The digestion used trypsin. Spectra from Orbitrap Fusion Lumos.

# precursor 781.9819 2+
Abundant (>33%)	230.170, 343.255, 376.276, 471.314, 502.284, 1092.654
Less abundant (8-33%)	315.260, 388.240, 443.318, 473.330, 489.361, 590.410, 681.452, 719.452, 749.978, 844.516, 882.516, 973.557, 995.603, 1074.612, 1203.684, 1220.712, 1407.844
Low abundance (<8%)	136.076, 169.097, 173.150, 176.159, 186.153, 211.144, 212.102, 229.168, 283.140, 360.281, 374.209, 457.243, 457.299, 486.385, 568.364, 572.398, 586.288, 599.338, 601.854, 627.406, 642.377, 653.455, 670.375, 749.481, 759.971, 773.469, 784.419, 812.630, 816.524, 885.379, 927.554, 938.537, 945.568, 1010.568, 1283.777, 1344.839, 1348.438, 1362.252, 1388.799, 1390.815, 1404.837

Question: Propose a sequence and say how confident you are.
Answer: {"(tmt)-LQPLYETLK(tmt)": "secure"}

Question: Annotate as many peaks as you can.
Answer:
y1 +K(tmt) 376.276
y2 +L 489.361
y3 +T 590.410
y4 +E 719.452
y5 +Y 882.516
y6 +L 995.603
y7 +P 1092.654
y8 +Q 1220.712
b1 +(tmt)-L 343.255
b2 +Q 471.314
b3 +P 568.364
b4 +L 681.452
b5 +Y 844.516
b6 +E 973.557
b7 +T 1074.612
y3-H2O 572.398
y8-NH3 1203.684
y8-H2O^2+ 601.854
a1 315.260
a2 443.318
a4 653.455
a5 816.524
a6 945.568
precursor-NH3^2+ 773.469
PL internal 211.144
PLY internal 374.209
imm Y 136.076
cleaved tag 230.170

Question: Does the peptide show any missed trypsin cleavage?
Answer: No.